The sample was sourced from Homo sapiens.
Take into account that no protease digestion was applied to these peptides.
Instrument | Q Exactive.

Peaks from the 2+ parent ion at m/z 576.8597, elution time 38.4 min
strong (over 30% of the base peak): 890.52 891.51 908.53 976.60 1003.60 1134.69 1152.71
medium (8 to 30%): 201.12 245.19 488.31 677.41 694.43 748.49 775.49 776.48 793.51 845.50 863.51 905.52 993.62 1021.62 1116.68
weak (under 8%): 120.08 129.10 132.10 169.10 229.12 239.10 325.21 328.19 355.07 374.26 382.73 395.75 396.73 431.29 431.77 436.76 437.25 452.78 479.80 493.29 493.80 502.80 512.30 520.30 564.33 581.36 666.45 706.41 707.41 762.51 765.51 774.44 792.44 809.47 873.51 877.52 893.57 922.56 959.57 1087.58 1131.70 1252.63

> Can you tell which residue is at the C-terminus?
Leucine or isoleucine, i.e. L/I.

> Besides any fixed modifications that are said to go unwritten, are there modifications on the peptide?
No, none to report.

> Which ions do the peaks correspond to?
[(132.10, "y_1 +L"), (245.19, "y_2 +I"), (581.36, "b_5"), (694.43, "b_6 +L"), (793.51, "b_7 +V"), (908.53, "b_8 +D"), (1021.62, "b_9 +I"), (493.29, "b_4-NH3"), (564.33, "b_5-NH3"), (677.41, "b_6-NH3"), (775.49, "b_7-H2O"), (776.48, "b_7-NH3"), (890.52, "b_8-H2O"), (891.51, "b_8-NH3"), (1003.60, "b_9-H2O"), (502.80, "b_9-NH3^2"), (765.51, "a_7"), (993.62, "a_9"), (1152.71, "precursor"), (201.12, "int(DI-CO)"), (229.12, "int(DI)"), (328.19, "int(LVD)")]

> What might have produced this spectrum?
QPRKALVDIL
Match probability: 99%

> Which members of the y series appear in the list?
y1 and y2.

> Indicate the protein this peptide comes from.
Myb-binding protein 1A (MYBBP1A, Q9BQG0), residues 176 to 185.

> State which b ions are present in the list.
b5, b6, b7, b8 and b9.

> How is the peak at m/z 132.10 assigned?
For m/z 132.10, the assignment is y_1: the last residue (L), charge 1+.